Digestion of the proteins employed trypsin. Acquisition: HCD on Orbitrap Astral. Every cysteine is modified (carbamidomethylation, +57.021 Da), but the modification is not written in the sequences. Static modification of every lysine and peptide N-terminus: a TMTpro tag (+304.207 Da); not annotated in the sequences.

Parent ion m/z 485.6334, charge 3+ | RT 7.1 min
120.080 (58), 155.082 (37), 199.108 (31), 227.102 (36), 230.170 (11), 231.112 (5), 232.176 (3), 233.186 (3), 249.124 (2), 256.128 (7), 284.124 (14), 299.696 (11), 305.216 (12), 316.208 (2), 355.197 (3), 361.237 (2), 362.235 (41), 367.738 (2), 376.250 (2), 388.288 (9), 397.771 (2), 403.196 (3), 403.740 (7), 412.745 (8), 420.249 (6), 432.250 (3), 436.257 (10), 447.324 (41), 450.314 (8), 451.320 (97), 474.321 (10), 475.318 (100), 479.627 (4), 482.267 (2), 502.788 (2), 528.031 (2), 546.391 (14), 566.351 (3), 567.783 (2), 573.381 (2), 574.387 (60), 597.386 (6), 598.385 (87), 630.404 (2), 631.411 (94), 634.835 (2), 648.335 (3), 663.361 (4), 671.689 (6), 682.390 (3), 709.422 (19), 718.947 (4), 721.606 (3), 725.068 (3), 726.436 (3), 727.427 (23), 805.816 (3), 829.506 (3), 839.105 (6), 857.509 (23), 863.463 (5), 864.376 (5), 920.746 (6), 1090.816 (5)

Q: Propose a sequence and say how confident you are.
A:
- GIVGPEFK, probability 99%

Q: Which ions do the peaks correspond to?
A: 120.080 is F immonium | 155.082 is GP internal | 199.108 is PE-CO internal | 227.102 is PE internal | 284.124 is GPE internal | 299.696 is y2 2+ | 305.216 is whole tag | 362.235 is b1 | 403.740 is y4-H2O 2+ | 412.745 is y4 2+ | 432.250 is y5-H2O 2+ | 447.324 is a2 | 451.320 is y1 | 475.318 is b2 | 479.627 is precursor-H2O 3+ | 546.391 is a3 | 574.387 is b3 | 598.385 is y2 | 631.411 is b4 | 709.422 is y3-H2O | 727.427 is y3 | 829.506 is a6 | 857.509 is b6

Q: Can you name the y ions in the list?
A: y1, y2, y3 and y4.